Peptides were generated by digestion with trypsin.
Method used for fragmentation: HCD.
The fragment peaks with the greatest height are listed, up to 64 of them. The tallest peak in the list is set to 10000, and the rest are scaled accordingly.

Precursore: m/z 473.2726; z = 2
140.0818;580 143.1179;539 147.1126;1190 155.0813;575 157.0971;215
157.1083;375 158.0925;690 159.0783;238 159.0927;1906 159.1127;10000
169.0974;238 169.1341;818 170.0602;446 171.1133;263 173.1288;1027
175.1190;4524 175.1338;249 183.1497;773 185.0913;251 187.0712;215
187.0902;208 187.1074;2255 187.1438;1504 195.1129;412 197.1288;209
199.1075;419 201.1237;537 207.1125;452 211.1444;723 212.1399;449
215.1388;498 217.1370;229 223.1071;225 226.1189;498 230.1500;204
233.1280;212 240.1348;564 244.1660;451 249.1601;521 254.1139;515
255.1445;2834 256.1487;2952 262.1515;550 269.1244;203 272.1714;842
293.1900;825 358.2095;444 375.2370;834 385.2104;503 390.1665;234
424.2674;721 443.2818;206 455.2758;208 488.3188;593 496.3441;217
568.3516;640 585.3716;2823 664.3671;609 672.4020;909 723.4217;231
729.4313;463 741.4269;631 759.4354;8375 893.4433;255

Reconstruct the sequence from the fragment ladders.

Converting the precursor at m/z 473.2726 (2+) to neutral mass gives 944.531 Da.

y series | from C-terminus | start H2O + H+ (19.018):
y1 175.1190: +156.1012 = R
y2 262.1515: +87.0325 = S
y3 375.2370: +113.0855 = L/I
y4 488.3188: +113.0818 = L/I
y5 585.3716: +97.0528 = P
y6 672.4020: +87.0304 = S
y7 759.4354: +87.0334 = S
From: last y ion; to: whole peptide (MH+); difference: 186.10 = a gap that fits S + V (order open)

What the steps support is [gap 186.10]SSPLLSR; they leave the rest open. I and L are not distinguished.

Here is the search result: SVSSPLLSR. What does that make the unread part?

186.10 = SV (calculated 186.100)
Total: 944.529 Da calculated, 944.531 Da from the precursor.

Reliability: very high, 99%
Assigned peaks:
- 157.0971: internal SP-CO
- 157.1083: y1-H2O
- 158.0925: y1-NH3
- 159.1127: a2
- 169.0974: b2-H2O
- 173.1288: internal LS-CO
- 175.1190: y1
- 183.1497: internal PL-CO
- 185.0913: internal SP
- 187.1074: b2
- 201.1237: internal LS
- 211.1444: internal PL
- 262.1515: y2
- 293.1900: y5++
- 358.2095: y3-NH3
- 375.2370: y3
- 385.2104: internal SSPL
- 488.3188: y4
- 585.3716: y5
- 672.4020: y6
- 741.4269: y7-H2O
- 759.4354: y7